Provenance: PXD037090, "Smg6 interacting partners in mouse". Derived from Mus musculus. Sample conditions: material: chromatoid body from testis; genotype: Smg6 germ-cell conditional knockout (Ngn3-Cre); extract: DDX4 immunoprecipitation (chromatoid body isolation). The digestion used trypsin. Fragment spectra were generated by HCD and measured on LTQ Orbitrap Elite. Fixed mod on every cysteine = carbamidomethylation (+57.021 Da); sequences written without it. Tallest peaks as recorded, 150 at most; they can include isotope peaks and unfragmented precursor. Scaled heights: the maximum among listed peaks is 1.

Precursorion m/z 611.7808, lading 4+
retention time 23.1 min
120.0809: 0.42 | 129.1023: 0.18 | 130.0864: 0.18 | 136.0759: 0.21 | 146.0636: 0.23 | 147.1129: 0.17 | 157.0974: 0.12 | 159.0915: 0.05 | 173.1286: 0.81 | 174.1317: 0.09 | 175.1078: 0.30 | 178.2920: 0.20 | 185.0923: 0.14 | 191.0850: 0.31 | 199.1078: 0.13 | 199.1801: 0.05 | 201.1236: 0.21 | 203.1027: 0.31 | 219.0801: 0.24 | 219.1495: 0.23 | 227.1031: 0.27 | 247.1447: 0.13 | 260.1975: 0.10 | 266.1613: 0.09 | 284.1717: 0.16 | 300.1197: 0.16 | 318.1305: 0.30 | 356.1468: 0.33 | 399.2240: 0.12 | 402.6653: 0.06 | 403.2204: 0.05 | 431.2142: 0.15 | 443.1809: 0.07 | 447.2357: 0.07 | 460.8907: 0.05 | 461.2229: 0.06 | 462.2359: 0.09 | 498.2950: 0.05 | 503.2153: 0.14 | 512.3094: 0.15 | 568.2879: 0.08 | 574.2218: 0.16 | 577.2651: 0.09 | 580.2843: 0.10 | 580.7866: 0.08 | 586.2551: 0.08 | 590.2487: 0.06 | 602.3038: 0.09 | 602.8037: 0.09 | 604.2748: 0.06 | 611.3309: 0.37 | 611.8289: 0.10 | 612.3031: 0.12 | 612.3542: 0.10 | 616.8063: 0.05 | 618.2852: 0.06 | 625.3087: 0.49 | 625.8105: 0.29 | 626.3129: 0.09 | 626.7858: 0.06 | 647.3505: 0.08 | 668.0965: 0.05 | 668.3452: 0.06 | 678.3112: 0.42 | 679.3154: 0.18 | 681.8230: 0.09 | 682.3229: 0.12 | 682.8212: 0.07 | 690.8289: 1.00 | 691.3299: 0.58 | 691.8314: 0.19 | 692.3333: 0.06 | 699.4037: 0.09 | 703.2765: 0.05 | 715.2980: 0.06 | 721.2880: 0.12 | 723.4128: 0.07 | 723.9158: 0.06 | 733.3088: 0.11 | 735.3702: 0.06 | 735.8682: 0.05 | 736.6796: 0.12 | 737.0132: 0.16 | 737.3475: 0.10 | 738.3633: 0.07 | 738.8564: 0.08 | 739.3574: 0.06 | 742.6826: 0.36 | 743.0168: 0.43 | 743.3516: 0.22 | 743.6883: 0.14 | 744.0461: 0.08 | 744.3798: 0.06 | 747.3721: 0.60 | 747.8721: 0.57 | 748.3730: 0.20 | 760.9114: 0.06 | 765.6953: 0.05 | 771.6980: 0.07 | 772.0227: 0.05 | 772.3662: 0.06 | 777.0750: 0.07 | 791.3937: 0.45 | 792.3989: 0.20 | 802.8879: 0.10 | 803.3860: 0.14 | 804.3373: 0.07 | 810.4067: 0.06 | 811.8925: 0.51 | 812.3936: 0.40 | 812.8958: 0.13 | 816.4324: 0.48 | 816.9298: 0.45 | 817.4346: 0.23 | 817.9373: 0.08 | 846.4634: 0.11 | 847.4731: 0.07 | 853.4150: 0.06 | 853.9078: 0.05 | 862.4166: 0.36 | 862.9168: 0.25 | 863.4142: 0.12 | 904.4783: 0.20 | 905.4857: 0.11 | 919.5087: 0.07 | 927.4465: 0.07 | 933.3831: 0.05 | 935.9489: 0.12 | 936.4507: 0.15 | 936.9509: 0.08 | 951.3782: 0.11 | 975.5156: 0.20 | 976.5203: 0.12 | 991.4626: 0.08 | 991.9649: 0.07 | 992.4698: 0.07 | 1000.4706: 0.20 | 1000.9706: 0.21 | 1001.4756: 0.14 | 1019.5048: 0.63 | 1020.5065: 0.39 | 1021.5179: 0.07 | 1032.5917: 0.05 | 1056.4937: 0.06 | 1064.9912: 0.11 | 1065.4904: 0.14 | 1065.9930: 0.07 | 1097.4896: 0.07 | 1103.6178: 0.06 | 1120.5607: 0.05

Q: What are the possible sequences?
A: MSPEEFTEIMNQREQFYHK
Assignment confidence: 99%

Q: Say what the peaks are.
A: 120.0809 (imm(F)); 129.1023 (y1-H2O); 130.0864 (y1-NH3); 136.0759 (imm(Y)); 147.1129 (y1); 157.0974 (int. SP-CO); 185.0923 (int. SP); 191.0850 (a2); 199.1078 (int. PE-CO); 219.0801 (b2); 227.1031 (int. PE); 266.1613 (y2-H2O); 284.1717 (y2); 356.1468 (int. PEE); 443.1809 (int. SPEE); 447.2357 (y3); 460.8907 (y10^3+); 461.2229 (y10^3+ isotope); 503.2153 (int. PEEF); 568.2879 (y8^2+); 574.2218 (b5); 625.3087 (y9^2+); 625.8105 (y9^2+ isotope); 626.3129 (y9^2+ 2nd isotope); 681.8230 (y10-H2O^2+); 682.3229 (y10-H2O^2+ isotope); 682.8212 (y10-H2O^2+ 2nd isotope); 690.8289 (y10^2+); 691.3299 (y10^2+ isotope); 691.8314 (y10^2+ 2nd isotope); 692.3333 (y10^2+ 3rd isotope); 703.2765 (b6-H2O); 721.2880 (b6); 733.3088 (int. PEEFTE); 738.3633 (y11-H2O^2+); 738.8564 (y11-NH3^2+); 739.3574 (y11-NH3^2+ isotope); 742.6826 (y17^3+); 743.0168 (y17^3+ isotope); 743.3516 (y17^3+ 2nd isotope); 743.6883 (y17^3+ 3rd isotope); 747.3721 (y11^2+); 747.8721 (y11^2+ isotope); 748.3730 (y11^2+ 2nd isotope); 771.6980 (y18^3+); 802.8879 (y12-H2O^2+); 803.3860 (y12-NH3^2+); 811.8925 (y12^2+); 812.3936 (y12^2+ isotope); 812.8958 (y12^2+ 2nd isotope); 853.4150 (y13-H2O^2+); 862.4166 (y13^2+); 862.9168 (y13^2+ isotope); 863.4142 (y13^2+ 2nd isotope); 935.9489 (y14^2+); 936.4507 (y14^2+ isotope); 936.9509 (y14^2+ 2nd isotope); 951.3782 (b8); 991.4626 (y15-H2O^2+); 991.9649 (y15-H2O^2+ isotope); 992.4698 (y15-H2O^2+ 2nd isotope); 1000.4706 (y15^2+); 1000.9706 (y15^2+ isotope); 1001.4756 (y15^2+ 2nd isotope); 1064.9912 (y16^2+); 1065.4904 (y16^2+ isotope); 1065.9930 (y16^2+ 2nd isotope)

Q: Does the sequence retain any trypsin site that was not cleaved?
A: It contains 1, located after R13.